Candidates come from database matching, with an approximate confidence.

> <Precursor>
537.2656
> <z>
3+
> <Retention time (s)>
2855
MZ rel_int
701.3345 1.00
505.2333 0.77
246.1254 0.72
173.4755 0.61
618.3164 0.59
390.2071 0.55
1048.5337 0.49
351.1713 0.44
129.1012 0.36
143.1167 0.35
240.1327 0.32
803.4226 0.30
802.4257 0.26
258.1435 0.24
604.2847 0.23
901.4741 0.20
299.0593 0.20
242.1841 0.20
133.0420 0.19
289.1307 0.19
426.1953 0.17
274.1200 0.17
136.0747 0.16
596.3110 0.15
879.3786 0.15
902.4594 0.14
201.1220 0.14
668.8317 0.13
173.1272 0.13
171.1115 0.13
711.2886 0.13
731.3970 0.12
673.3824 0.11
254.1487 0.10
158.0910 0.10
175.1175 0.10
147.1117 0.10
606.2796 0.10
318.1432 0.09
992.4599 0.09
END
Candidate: C[Carbamidomethyl]IC[Carbamidomethyl]KPGYLLDGTGR
Certainty: 99%
Modifications: carbamidomethylation on C1 and carbamidomethylation on C3
Chemical formula: C68H112N20O21S2
Error: -0.2 ppm
Bond coverage: 7 of 13
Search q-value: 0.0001
Species: Labeo rohita
Fragment ions: 133.0420 [a1]; 136.0747 [Y immonium]; 158.0910 [y1-NH3]; 175.1175 [y1]; 246.1254 [a2]; 274.1200 [b2]; 289.1307 [int C[Carbamidomethyl]K]; 318.1432 [int PGY]; 390.2071 [y4]; 505.2333 [y5]; 618.3164 [y6]; 668.8317 [y12 2+]; 731.3970 [y7]; 879.3786 [b7]; 992.4599 [b8]; 1048.5337 [y10]

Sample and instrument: The sample analysed here came from Labeo rohita. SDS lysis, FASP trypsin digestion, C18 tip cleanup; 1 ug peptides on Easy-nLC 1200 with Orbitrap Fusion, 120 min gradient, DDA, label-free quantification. Conditions of this sample: material: intestine tissue; treatment: vehicle (PBS injection); time: 48 hours post infection. Proteins were proteolysed with trypsin. The spectra come from Orbitrap Fusion, and fragmentation was by HCD.